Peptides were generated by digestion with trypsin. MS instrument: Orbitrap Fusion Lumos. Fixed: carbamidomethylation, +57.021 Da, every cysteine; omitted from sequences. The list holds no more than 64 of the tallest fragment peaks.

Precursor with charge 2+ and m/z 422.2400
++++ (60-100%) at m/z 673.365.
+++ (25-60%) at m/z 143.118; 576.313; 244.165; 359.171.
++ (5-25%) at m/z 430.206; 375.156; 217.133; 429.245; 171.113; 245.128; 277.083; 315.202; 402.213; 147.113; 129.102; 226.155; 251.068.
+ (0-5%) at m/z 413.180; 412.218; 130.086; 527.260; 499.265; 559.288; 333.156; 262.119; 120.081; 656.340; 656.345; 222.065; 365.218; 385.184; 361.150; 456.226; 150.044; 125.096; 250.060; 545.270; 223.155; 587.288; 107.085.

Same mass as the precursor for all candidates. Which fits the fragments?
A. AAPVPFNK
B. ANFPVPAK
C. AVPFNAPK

AVPFNAPK (C).

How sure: secure
Fragment ions: Imm-F = 120.081 | y(1)-H2O = 129.102 | y(1)-NH3 = 130.086 | a(2) = 143.118 | y(1) = 147.113 | b(2) = 171.113 | internal PF-CO = 217.133 | y(2)-H2O = 226.155 | y(2) = 244.165 | internal PF = 245.128 | internal FN = 262.119 | y(3) = 315.202 | internal FNA = 333.156 | internal PFN = 359.171 | y(4)-NH3 = 412.218 | y(4) = 429.245 | internal PFNA = 430.206 | internal PFNAP = 527.260 | y(5)-NH3 = 559.288 | y(5) = 576.313 | y(6)-NH3 = 656.340 | y(6) = 673.365